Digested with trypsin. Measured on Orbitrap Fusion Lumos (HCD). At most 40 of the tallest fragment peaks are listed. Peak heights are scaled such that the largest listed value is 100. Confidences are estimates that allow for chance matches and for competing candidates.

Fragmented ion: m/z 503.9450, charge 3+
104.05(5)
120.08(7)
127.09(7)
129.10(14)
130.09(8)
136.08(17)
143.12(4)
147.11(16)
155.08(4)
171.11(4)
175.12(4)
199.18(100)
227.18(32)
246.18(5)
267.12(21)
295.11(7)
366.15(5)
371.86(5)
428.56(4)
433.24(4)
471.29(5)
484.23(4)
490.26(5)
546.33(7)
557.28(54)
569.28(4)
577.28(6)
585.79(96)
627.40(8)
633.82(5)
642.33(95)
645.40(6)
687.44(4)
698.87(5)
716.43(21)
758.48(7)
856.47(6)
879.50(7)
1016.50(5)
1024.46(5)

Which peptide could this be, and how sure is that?
LIIGPC(+57.02)NDRPGAVK (prob. 99%)

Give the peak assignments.
127.09 is int. GP-CO, 129.10 is y1-H2O, 130.09 is y1-NH3, 143.12 is int. IG-CO, 147.11 is y1, 155.08 is int. GP, 171.11 is int. IG, 199.18 is a2, 227.18 is b2, 246.18 is y2, 428.56 is y12^3, 471.29 is y5, 557.28 is y10^2, 577.28 is y11-NH3^2, 585.79 is y11^2, 627.40 is y6, 633.82 is y12-NH3^2, 642.33 is y12^2, 698.87 is y13^2, 856.47 is y8, 1016.50 is y9